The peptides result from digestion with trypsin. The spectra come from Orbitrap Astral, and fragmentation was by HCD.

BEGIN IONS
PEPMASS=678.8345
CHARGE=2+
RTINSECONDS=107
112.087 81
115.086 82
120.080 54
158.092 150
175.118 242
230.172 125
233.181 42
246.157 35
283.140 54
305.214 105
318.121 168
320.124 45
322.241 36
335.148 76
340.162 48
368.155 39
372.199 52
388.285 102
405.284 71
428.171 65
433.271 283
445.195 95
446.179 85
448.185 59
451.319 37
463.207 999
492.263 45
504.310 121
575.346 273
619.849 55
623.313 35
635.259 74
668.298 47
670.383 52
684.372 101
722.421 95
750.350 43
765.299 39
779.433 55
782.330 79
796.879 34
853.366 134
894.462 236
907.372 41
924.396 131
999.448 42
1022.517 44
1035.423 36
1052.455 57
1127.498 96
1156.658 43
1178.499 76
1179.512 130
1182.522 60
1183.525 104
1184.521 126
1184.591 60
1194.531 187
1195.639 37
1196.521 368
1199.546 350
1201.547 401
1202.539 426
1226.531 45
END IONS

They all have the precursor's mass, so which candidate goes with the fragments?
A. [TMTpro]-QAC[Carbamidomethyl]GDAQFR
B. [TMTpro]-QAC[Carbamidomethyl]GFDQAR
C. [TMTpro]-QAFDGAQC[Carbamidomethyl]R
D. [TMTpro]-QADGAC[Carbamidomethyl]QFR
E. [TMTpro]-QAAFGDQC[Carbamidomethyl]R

E
The b and y ion matches total 5 for A, 6 for B, 9 for C, 5 for D and 14 for E.

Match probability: 99%
Ion assignments:
y1: 175.118
y2: 335.148
y3: 463.207
y5: 635.259
y6: 782.330
y7: 853.366
y8: 924.396
b1: 433.271
b2: 504.310
b3: 575.346
b4: 722.421
b5: 779.433
b6: 894.462
b7: 1022.517
y1-NH3: 158.092
y2-NH3: 318.121
y3-H2O: 445.195
y3-NH3: 446.179
y6-NH3: 765.299
y8-NH3: 907.372
a1: 405.284
internal FGD: 320.124
internal FGDQ: 448.185
imm. R-NH3: 112.087
imm. F: 120.080
intact tag: 305.214